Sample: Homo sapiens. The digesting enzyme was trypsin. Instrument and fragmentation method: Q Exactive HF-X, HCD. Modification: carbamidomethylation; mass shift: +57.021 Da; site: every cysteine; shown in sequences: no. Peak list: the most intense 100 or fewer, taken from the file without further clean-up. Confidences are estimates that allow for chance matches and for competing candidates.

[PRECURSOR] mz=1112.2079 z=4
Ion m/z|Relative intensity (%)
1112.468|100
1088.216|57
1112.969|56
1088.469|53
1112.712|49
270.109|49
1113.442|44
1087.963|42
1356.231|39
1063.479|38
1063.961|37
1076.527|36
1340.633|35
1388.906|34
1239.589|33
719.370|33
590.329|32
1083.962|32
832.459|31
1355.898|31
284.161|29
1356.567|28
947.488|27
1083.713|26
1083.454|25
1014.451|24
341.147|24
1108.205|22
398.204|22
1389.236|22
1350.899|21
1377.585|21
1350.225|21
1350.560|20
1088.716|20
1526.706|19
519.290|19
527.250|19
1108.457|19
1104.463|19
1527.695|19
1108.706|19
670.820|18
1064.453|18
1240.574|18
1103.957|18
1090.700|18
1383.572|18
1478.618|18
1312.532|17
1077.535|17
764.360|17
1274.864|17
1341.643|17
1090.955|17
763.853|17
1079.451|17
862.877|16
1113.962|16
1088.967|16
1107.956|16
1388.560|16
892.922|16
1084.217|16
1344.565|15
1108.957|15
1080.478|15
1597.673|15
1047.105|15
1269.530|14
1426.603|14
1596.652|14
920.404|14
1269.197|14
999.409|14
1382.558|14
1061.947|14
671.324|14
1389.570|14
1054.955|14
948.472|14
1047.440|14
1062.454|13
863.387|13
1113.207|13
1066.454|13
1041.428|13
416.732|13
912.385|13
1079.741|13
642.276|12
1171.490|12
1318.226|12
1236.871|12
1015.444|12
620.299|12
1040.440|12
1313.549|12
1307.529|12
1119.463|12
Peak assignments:
mz,ion
1076.527,y9
1340.633,y11
1239.589,y10
719.370,y6
590.329,y5
832.459,y7
284.161,b3
947.488,y8
1108.205,p-NH3 4+ 13C
398.204,b4
1350.899,y36 3+ 13C2
1350.225,y36 3+
1350.560,y36 3+ 13C
1526.706,y13
519.290,y4
527.250,b5
1108.457,p-NH3 4+ 13C2
1108.706,p-NH3 4+ 13C3
670.820,y11 2+
1312.532,b25 2+
1077.535,y9 13C
764.360,y13 2+ 13C
1341.643,y11 13C
763.853,y13 2+
862.877,y15-H3PO4 2+
1107.956,p-NH3 4+
1388.560,y24-H2O 2+
920.404,y16-H3PO4 2+
999.409,b9
1061.947,b21 2+
671.324,y11 2+ 13C
1062.454,b21 2+ 13C
416.732,y7 2+
642.276,b6
620.299,y10 2+
Matches:
  SPVNEDNQDGVTHSDGAGNLDEEQDS[+79.9663]EGETYEDIEASKER 0.98
PTMs: phosphorylation on S26
Chemical formula: C174H266N51O84P
Error: +4.0 ppm
Source protein: FYN-binding protein 1 (FYB1, O15117)
Order not fixed by the main ion series: S1-V3, N7-D9, G10-D21, E22-D25, S26-E27, G28-E29, S37-R40